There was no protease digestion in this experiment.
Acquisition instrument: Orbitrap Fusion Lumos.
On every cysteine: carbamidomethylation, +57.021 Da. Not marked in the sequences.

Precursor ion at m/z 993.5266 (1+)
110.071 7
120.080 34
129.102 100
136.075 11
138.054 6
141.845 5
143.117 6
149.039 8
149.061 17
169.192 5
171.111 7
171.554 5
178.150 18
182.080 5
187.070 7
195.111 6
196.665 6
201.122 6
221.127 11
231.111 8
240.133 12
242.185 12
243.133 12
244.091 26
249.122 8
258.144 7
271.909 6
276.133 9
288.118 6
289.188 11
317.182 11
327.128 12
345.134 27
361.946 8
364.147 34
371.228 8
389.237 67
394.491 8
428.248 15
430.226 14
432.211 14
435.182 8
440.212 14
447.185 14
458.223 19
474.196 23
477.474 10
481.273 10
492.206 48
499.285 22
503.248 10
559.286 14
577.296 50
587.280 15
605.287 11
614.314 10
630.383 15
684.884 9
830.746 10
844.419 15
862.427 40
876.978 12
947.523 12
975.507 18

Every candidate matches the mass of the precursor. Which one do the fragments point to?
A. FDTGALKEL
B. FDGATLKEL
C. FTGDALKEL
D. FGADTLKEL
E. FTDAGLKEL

E; FTDAGLKEL. Number of matched b and y ions: 6 for A, 4 for B, 5 for C, 5 for D and 8 for E.

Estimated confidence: secure
Annotated peaks: y3 at 389.237, y6 at 630.383, b2 at 249.122, b3 at 364.147, b4 at 435.182, b5 at 492.206, b6 at 605.287, b8 at 862.427, y2-H2O at 243.133, y3-H2O at 371.228, b5-H2O at 474.196, b6-H2O at 587.280, b8-H2O at 844.419, a2 at 221.127, a6 at 577.296, precursor-H2O at 975.507, internal DAG at 244.091, internal TDA at 288.118, internal GLKE at 428.248, Imm-F at 120.080